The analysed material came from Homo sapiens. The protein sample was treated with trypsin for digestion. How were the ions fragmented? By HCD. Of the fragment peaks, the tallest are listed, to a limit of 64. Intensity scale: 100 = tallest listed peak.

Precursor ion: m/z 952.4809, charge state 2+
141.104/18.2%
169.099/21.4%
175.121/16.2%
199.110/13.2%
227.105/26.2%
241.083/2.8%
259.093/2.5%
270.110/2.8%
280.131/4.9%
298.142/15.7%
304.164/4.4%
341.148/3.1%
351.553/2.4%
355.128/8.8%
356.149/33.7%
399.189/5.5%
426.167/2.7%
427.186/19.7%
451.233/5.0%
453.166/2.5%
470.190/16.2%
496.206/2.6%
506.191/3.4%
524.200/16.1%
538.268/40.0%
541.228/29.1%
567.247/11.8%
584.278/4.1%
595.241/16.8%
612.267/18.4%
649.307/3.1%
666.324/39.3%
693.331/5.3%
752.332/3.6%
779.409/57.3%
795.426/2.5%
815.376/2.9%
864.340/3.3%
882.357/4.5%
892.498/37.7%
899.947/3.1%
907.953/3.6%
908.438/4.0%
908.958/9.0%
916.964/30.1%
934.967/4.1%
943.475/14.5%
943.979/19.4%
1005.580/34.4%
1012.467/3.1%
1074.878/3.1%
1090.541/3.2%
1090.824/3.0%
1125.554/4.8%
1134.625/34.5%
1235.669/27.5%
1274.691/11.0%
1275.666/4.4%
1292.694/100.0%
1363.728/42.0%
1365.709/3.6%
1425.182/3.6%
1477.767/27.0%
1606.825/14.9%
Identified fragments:
m/z 175.121: y_1
m/z 304.164: y_2
m/z 451.233: y_3
m/z 538.268: y_4
m/z 666.324: y_5
m/z 779.409: y_6
m/z 892.498: y_7
m/z 1005.580: y_8
m/z 1134.625: y_9
m/z 1235.669: y_10
m/z 1292.694: y_11
m/z 1363.728: y_12
m/z 1477.767: y_13
m/z 1606.825: y_14
m/z 916.964: y_16++
m/z 169.099: b_2
m/z 298.142: b_3
m/z 427.186: b_4
m/z 541.228: b_5
m/z 612.267: b_6
m/z 1012.467: b_10
m/z 1125.554: b_11
m/z 649.307: y_5-NH3
m/z 1274.691: y_11-H2O
m/z 1275.666: y_11-NH3
m/z 907.953: y_16-H2O++
m/z 908.438: y_16-NH3++
m/z 280.131: b_3-H2O
m/z 524.200: b_5-NH3
m/z 595.241: b_6-NH3
m/z 752.332: b_8-H2O
m/z 882.357: b_9-NH3
m/z 141.104: a_2
m/z 399.189: a_4
m/z 943.475: precursor-H2O++
m/z 943.979: precursor-NH3++
m/z 199.110: internal-PE-CO
m/z 227.105: internal-PE
m/z 241.083: internal-EE-H2O
m/z 259.093: internal-EE
m/z 356.149: internal-PEE
m/z 470.190: internal-PEEN
Top candidate: APEENAGTELLLQSFER (confidence 99%)
Modified residues: none
Theoretical neutral mass: 1902.9323 Da
Error: +7.8 ppm
Explained intensity: 90%
Protein's organism: Homo sapiens
Precursor neutral mass: 1902.947 Da